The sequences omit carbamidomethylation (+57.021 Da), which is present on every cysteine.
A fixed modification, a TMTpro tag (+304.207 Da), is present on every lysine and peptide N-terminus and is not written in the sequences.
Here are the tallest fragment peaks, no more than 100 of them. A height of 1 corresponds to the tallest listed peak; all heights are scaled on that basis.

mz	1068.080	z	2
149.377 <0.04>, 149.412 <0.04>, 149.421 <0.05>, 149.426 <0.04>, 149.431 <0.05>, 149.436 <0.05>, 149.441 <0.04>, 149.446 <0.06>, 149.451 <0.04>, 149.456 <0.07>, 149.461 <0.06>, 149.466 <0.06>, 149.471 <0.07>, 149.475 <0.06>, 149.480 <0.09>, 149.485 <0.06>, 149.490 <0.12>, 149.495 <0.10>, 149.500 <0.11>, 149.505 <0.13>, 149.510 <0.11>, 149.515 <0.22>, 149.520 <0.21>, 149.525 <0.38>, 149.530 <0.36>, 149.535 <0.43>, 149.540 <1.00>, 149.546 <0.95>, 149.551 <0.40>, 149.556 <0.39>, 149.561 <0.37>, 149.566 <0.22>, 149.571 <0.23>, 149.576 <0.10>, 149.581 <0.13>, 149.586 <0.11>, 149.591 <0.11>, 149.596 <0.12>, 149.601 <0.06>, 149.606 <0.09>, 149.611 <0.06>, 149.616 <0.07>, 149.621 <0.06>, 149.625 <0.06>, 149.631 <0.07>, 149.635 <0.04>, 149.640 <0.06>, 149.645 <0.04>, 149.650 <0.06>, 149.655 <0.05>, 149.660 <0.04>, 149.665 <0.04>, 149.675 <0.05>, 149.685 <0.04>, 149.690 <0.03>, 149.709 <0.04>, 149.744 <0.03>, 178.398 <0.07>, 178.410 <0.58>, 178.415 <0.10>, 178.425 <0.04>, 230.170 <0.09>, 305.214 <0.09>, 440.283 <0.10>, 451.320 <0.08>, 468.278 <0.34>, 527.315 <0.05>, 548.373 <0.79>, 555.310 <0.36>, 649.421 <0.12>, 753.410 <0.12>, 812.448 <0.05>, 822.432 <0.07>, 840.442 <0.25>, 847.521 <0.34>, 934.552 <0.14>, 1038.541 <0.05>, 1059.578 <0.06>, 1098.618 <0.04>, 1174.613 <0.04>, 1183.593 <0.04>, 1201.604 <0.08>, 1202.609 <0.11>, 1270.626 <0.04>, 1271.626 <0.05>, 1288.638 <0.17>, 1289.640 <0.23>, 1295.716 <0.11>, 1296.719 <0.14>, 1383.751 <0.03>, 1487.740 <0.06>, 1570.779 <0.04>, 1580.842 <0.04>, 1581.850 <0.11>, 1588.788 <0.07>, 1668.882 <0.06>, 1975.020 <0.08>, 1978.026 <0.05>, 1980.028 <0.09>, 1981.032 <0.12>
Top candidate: YSPTSPTYSPTTPK
How sure: 99%
Modified residues: only the fixed ones; Molecular formula: C85[13C]14H153N17[15N]4O30; Calculated mass: 2134.1443 Da; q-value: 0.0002; Protein: DNA-directed RNA polymerase II subunit RPB1 (POLR2A, P24928); Order not shown by the fragments: P3-T4, P6-T7, P10-T11
Assignments: intact tag 305.214, a1 440.283, y1 451.320, b1 468.278, a2 527.315, y2 548.373, b2 555.310, y3 649.421, b4 753.410, a5 812.448, b5-H2O 822.432, b5 840.442, y5 847.521, y6 934.552, b7 1038.541, b8-H2O 1183.593, b8 1201.604, b8 isotope 1202.609, b9-H2O 1270.626, b9-H2O isotope 1271.626, b9 1288.638, b9 isotope 1289.640, y9 1295.716, y9 isotope 1296.719, y12 1580.842

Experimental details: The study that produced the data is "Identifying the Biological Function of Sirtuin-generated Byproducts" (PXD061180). The analysed material came from Homo sapiens. Conditions of this sample: strain: HCT116; material: cell lysate; extract: soluble fraction after 48-58 °C heat gradient; multiplexed treatments: water control, O-acetyl-ADP-ribose, ADP-ribose, nicotinamide, NAD, AMP (1 mM each). The protease here was trypsin. Run on Orbitrap Fusion Lumos, fragmented with HCD.